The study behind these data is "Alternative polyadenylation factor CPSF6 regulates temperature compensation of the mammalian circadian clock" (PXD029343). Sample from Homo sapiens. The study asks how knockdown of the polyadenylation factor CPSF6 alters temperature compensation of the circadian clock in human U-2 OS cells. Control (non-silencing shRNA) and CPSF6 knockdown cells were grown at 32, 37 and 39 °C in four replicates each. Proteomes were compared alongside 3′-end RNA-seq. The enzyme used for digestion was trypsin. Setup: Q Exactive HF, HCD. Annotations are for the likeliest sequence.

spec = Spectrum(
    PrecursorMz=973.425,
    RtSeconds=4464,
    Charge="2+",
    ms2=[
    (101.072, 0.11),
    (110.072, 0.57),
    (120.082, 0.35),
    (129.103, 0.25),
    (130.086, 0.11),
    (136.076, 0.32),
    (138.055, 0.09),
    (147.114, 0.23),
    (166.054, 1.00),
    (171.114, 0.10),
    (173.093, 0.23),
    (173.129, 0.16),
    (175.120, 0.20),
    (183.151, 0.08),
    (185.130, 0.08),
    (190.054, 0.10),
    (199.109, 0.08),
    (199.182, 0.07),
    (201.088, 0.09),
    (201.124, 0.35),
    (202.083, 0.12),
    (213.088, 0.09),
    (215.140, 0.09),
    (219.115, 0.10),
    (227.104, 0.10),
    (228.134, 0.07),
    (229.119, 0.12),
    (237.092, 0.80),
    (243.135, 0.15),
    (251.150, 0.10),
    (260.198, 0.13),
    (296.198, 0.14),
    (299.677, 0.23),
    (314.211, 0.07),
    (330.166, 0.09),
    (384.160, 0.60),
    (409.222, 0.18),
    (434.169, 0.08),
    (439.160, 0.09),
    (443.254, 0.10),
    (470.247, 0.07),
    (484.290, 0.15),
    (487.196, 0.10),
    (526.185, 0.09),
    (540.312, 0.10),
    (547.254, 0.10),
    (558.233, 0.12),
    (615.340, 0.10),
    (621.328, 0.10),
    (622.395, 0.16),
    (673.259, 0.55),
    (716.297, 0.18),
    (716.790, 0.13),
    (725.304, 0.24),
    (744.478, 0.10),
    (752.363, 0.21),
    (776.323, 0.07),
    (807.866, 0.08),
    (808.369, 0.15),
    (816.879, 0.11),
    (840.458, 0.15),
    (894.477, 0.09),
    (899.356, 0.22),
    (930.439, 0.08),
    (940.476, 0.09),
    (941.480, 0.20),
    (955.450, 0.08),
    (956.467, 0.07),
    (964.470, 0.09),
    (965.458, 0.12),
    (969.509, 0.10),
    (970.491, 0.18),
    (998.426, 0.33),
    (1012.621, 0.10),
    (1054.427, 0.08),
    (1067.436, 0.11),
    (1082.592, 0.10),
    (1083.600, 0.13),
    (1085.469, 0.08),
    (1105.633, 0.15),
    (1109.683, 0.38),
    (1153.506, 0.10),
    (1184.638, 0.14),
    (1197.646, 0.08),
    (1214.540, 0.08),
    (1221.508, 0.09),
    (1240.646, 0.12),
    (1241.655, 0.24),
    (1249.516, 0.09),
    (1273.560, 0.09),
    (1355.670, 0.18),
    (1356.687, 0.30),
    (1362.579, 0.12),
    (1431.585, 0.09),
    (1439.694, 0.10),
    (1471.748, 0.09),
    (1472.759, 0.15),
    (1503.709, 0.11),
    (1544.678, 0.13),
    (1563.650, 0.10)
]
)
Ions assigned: y1 +M[Oxidation] at 166.054, y2 +A at 237.092, y3 +F at 384.160, b4 at 487.196, b5 +A at 558.233, b6 +D at 673.259, b8 +PE at 899.356, b9 +V at 998.426, b13++ at 725.304, y2-CH4SO at 173.093, b13-H2O at 1431.585, b13-H2O++ at 716.297, b13-NH3++ at 716.790, b14-H2O at 1544.678, internal-HDAD at 439.160, imm H at 110.072, imm F at 120.082, imm Y at 136.076
Best match: FSHDADPEVSYNSIFAM[Oxidation]
Estimated probability: 0.99
Also possible: none in contention
Calculated mass: 1944.8200 Da
Matched intensity: 37%
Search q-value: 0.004
Observed mass: 1944.835 Da
Order taken from the database: F1-D4, P7-E8, S10-S13